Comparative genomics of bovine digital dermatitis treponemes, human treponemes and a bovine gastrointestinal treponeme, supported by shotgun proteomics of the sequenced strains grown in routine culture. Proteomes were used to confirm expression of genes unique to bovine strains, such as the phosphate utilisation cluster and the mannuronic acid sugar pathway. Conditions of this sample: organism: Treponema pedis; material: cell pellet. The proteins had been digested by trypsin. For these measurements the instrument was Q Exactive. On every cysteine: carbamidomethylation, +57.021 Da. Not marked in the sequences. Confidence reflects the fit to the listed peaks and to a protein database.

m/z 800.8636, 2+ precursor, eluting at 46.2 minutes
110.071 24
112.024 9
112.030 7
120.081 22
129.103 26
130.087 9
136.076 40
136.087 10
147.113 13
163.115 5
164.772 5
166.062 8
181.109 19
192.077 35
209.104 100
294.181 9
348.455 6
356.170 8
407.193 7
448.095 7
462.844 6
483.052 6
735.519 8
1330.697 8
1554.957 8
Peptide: AHFNWQDTGSYFK 90%
Monoisotopic mass: 1599.7106 Da
Matched intensity: 67%
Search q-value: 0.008
From protein: Aminotransferase (TPE_1960, S6A8U4)
Measured neutral mass: 1599.713 Da
Peak assignments: 110.07 = immonium H, 120.08 = immonium F, 129.10 = y(1)-H2O, 130.09 = y(1)-NH3, 136.08 = immonium Y, 147.11 = y(1), 181.11 = a(2), 209.10 = b(2), 294.18 = y(2), 356.17 = b(3)